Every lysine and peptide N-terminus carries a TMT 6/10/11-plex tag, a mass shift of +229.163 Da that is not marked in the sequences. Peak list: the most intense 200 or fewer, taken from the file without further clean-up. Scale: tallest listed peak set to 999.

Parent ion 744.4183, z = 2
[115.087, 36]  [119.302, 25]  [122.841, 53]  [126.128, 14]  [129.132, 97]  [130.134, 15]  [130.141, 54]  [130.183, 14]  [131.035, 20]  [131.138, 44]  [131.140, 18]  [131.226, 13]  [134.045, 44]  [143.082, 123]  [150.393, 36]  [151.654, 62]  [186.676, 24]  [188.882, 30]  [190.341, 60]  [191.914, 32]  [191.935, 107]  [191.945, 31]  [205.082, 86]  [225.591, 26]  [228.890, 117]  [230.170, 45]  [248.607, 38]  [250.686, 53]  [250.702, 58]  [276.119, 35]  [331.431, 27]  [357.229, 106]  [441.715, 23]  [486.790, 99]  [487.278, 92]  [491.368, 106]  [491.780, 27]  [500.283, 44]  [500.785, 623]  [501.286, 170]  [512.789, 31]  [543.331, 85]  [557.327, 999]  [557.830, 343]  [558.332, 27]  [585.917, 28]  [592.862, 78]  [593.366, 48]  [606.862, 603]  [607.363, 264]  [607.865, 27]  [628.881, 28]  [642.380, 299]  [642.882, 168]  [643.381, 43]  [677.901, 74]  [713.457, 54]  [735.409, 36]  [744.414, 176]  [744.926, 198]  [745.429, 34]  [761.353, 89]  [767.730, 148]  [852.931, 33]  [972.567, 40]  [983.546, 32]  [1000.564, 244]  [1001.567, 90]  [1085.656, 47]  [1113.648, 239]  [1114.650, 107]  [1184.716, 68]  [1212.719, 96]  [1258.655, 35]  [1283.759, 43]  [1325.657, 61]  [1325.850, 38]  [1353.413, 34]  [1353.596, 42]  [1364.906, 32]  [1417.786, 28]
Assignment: RLVDASELVAAD [very high]
Theoretical neutral mass: 1486.8194 Da
Share of listed intensity explained: 70%
Backbone bonds with an ion: 6 of 11
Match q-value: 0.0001
Measured neutral mass: 1486.822 Da
Fragment assignments:
134.045,y(1)
205.082,y(2)
276.119,y(3)
713.457,b(4)
1000.564,b(7)
500.785,b(7)++
1113.648,b(8)
557.327,b(8)++
1212.719,b(9)
606.862,b(9)++
1283.759,b(10)
642.380,b(10)++
677.901,b(11)++
983.546,b(7)-NH3
491.780,b(7)-H2O++
972.567,a(7)
1085.656,a(8)
1184.716,a(9)
735.409,parent-H2O++
744.414,parent++
115.087,AA-CO internal
143.082,AA internal
230.170,tag ion
126.128,reporter ion
129.132,reporter ion
130.134,reporter ion
130.141,reporter ion
131.138,reporter ion
131.140,reporter ion
501.286,b(7)++ M+1
557.830,b(8)++ M+1
558.332,b(8)++ M+2
607.363,b(9)++ M+1
607.865,b(9)++ M+2
642.882,b(10)++ M+1
643.381,b(10)++ M+2
1001.567,b(7) M+1
1114.650,b(8) M+1

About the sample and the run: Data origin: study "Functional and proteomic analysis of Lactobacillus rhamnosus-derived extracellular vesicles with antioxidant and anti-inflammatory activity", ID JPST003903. This one is from Lacticaseibacillus rhamnosus. The study compares the proteomes of naturally secreted extracellular vesicles (EVs) and artificially generated cell-derived vesicles (CDVs) from a water kefir isolate of Lactobacillus rhamnosus. The vesicle types were also compared in antioxidant and anti-inflammatory cell assays. Six samples were TMT 6-plex labelled and pooled into one LC-MS/MS run. Vesicles lysed in 8 M urea, reduced with DTT, alkylated with iodoacetamide, trypsin digested, C18 desalted, TMT 6-plex labelled and pooled; nano-LC on PepMap C18 50 cm, 180 min gradient, Orbitrap Exploris 480. Proteins were cut into peptides with trypsin. Ion dissociation was performed by HCD.